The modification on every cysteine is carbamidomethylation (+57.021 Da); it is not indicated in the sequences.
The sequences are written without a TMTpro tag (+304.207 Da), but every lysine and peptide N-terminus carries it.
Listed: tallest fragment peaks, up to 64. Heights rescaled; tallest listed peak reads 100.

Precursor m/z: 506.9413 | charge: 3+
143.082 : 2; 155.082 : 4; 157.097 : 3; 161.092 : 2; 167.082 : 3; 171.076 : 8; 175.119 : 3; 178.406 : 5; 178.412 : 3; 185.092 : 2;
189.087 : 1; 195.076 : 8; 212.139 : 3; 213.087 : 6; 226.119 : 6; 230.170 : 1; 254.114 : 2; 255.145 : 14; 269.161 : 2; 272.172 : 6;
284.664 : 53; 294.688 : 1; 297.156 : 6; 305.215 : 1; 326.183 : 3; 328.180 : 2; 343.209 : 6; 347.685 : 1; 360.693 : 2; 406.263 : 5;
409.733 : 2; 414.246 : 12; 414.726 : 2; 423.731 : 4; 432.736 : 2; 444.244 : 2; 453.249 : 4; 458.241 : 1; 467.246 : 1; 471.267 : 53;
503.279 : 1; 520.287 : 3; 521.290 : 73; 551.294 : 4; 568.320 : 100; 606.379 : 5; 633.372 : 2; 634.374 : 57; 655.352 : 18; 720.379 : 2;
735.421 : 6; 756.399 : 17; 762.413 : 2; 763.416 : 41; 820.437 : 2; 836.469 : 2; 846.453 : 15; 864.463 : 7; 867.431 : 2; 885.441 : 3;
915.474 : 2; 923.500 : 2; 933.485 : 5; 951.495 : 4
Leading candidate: TDLETSPGAAPR
Assignment confidence: 99%
Alternative assignments: none
Chemical formula: C58[13C]7H108N16[15N]2O23
Precursor error: +0.7 ppm
Bonds covered: 11 of 11
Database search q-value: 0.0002
Protein match: Capping protein, Arp2/3 and myosin-I linker protein 2 (CARMIL2, Q6F5E8)
Protein positions: 1115-1126
Measured neutral mass: 1517.802 Da
Order not fixed by the main ion series: none
Identified fragments:
143.082 : 2 = internal AA; 155.082 : 4 = internal PG; 157.097 : 3 = internal SP-28; 161.092 : 2 = internal TS-28; 167.082 : 3 = internal SP-18; 171.076 : 8 = internal TS-18; 175.119 : 3 = y1; 178.406 : 5 = unknown; 178.412 : 3 = unknown; 185.092 : 2 = internal SP;
189.087 : 1 = internal TS; 195.076 : 8 = unknown; 212.139 : 3 = unknown; 213.087 : 6 = unknown; 226.119 : 6 = internal PGA; 230.170 : 1 = unknown; 254.114 : 2 = unknown; 255.145 : 14 = y2-17; 269.161 : 2 = unknown; 272.172 : 6 = y2;
284.664 : 53 = y6^2; 294.688 : 1 = unknown; 297.156 : 6 = internal PGAA; 305.215 : 1 = intact tag; 326.183 : 3 = y3-17; 328.180 : 2 = y7^2; 343.209 : 6 = y3; 347.685 : 1 = unknown; 360.693 : 2 = unknown; 406.263 : 5 = b1;
409.733 : 2 = unknown; 414.246 : 12 = y4; 414.726 : 2 = unknown; 423.731 : 4 = unknown; 432.736 : 2 = unknown; 444.244 : 2 = unknown; 453.249 : 4 = unknown; 458.241 : 1 = unknown; 467.246 : 1 = unknown; 471.267 : 53 = y5;
503.279 : 1 = b2-18; 520.287 : 3 = unknown; 521.290 : 73 = b2; 551.294 : 4 = y6-17; 568.320 : 100 = y6; 606.379 : 5 = a3; 633.372 : 2 = unknown; 634.374 : 57 = b3; 655.352 : 18 = y7; 720.379 : 2 = unknown;
735.421 : 6 = a4; 756.399 : 17 = y8; 762.413 : 2 = unknown; 763.416 : 41 = b4; 820.437 : 2 = unknown; 836.469 : 2 = a5; 846.453 : 15 = b5-18; 864.463 : 7 = b5; 867.431 : 2 = y9-18; 885.441 : 3 = y9;
915.474 : 2 = unknown; 923.500 : 2 = a6; 933.485 : 5 = b6-18; 951.495 : 4 = b6

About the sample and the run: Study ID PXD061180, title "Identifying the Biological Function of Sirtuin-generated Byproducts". Origin (species): Homo sapiens. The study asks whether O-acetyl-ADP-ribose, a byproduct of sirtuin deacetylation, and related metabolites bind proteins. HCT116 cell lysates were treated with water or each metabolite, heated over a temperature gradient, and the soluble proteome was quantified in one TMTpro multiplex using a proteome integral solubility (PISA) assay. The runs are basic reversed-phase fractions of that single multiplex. Sample conditions: strain: HCT116; material: cell lysate; extract: soluble fraction after 48-58 °C heat gradient; multiplexed treatments: water control, O-acetyl-ADP-ribose, ADP-ribose, nicotinamide, NAD, AMP (1 mM each). Proteolysis: trypsin. Mass spectrometer Orbitrap Fusion Lumos, fragmentation HCD.